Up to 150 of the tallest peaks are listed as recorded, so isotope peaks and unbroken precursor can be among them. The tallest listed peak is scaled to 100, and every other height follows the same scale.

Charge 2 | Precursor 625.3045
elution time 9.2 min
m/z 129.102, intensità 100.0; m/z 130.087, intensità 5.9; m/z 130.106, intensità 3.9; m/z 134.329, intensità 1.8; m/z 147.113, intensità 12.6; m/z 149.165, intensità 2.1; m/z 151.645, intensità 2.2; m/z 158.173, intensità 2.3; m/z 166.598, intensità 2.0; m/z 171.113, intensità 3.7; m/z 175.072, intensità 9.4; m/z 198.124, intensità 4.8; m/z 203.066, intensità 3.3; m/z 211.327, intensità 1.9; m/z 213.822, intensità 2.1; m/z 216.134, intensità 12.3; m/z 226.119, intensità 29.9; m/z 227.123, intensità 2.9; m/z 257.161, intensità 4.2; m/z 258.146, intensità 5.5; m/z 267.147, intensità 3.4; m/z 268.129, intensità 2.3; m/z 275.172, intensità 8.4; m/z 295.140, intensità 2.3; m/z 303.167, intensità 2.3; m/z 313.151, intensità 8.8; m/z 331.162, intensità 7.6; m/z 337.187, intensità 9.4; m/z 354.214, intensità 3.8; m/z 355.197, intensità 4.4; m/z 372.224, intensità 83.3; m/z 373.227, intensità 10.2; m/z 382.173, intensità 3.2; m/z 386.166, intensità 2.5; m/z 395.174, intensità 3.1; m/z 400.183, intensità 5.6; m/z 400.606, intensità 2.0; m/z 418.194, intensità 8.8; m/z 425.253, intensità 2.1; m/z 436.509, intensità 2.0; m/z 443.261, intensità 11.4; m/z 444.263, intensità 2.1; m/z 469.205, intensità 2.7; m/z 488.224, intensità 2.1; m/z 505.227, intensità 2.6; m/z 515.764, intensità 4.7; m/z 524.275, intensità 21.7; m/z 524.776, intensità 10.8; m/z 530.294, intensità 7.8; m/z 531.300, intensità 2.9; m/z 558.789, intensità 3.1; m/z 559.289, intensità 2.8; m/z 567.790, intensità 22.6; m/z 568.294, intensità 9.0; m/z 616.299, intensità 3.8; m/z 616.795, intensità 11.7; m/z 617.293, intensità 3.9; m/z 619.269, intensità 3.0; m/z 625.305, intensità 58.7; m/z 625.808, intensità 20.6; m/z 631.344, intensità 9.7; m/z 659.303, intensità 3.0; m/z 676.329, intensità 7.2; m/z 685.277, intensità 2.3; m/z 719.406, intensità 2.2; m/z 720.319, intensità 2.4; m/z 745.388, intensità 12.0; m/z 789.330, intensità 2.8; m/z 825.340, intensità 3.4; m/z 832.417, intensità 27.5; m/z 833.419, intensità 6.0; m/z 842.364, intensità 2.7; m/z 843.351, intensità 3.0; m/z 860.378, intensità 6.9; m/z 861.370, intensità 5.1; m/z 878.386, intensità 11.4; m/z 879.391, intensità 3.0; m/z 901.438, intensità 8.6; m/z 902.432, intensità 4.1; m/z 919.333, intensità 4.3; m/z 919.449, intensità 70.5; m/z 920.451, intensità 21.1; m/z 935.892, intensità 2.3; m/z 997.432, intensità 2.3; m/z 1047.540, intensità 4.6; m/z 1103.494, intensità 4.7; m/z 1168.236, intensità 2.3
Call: DSKSSNTSAPQK
Confidence in the match: 99%
Formula: C49H84N16O22
Intensity explained: 89%
Bond coverage: 11 of 11
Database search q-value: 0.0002
Protein match: 40S ribosomal protein S6 (LOC113503306, A0A7E5WJQ8)
Species: Trichoplusia ni
Precursor neutral mass: 1248.594 Da
Stretches of unproven order: none
Ion assignments: y1-H2O at 129.10, y1-NH3 at 130.09, y1-H2O iso1 at 130.11, y1 at 147.11, a2 at 175.07, int PQ-CO at 198.12, b2 at 203.07, int SK at 216.13, int PQ at 226.12, int PQ iso1 at 227.12, y2-H2O at 257.16, y2-NH3 at 258.15, y2 at 275.17, a3 at 303.17, b3-H2O at 313.15, b3 at 331.16, y3-H2O at 354.21, y3-NH3 at 355.20, y3 at 372.22, y3 iso1 at 373.23, b8-H2O^2+ at 395.17, b4-H2O at 400.18, b4 at 418.19, y4-H2O at 425.25, y4 at 443.26, y4 iso1 at 444.26, b10^2+ at 488.22, b5 at 505.23, y10-NH3^2+ at 515.76, y10^2+ at 524.28, y10^2+ iso1 at 524.78, y5 at 530.29, y5 iso1 at 531.30, y11-H2O^2+ at 558.79, y11-H2O^2+ iso1 at 559.29, y11^2+ at 567.79, y11^2+ iso1 at 568.29, precursor-H2O^2+ at 616.30, precursor-NH3^2+ at 616.80, precursor-NH3^2+ iso1 at 617.29, b6 at 619.27, precursor^2+ at 625.31, precursor^2+ iso1 at 625.81, y6 at 631.34, b7 at 720.32, y7 at 745.39, b8-H2O at 789.33, y8 at 832.42, y8 iso1 at 833.42, b9-H2O at 860.38, b9 at 878.39, b9 iso1 at 879.39, y9-H2O at 901.44, y9 at 919.45, y9 iso1 at 920.45, y10 at 1047.54, b11 at 1103.49

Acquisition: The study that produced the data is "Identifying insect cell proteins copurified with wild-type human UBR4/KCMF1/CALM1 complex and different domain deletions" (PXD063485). Taxonomy: Trichoplusia ni. Peptides were generated by digestion with Asp-N. MS/MS on Orbitrap Exploris 480, fragmentation by HCD.